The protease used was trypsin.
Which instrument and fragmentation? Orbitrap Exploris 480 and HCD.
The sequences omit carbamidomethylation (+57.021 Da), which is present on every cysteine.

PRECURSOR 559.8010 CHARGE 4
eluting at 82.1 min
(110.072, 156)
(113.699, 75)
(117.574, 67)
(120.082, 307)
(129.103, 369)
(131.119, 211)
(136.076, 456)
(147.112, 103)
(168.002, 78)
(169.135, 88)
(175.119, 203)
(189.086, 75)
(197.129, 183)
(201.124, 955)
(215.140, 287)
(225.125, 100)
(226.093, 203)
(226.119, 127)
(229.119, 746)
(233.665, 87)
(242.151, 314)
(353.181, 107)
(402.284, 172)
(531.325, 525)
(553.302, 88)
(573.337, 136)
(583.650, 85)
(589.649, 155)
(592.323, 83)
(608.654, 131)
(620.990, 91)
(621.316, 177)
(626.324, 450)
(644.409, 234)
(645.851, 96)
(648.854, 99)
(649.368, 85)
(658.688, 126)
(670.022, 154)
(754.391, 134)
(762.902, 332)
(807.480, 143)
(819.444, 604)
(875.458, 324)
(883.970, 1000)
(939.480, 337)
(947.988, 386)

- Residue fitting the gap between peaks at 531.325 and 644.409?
  Measured gap 113.084 versus residue mass 113.084: a match to leucine or isoleucine (L/I).

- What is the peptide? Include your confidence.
  VELQELNDRFANYIEKVR
Probability: 99%

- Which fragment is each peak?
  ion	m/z
imm(F)	120.08
imm(Y)	136.08
y1	175.12
a2	201.12
b2	229.12
int LQ	242.15
y3	402.28
y4	531.33
y14^3	589.65
y5	644.41
y16^3	670.02
y12-17^2	754.39
y12^2	762.90
y6	807.48
y13^2	819.44
y14-17^2	875.46
y14^2	883.97
y15-17^2	939.48
y15^2	947.99

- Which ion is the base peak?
  That peak, m/z 883.970, is y14^2: the last 14 residues (ELNDRFANYIEKVR), charge 2+.

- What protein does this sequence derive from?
  Desmin (DES, G1KPB3, Anolis carolinensis), residues 102 to 119; number of other genes with the same peptide: 1.

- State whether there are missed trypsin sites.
  n = 2; after R9 and K16.

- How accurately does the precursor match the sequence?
  By calculation the m/z is 559.7985, which means an error of +4.5 ppm.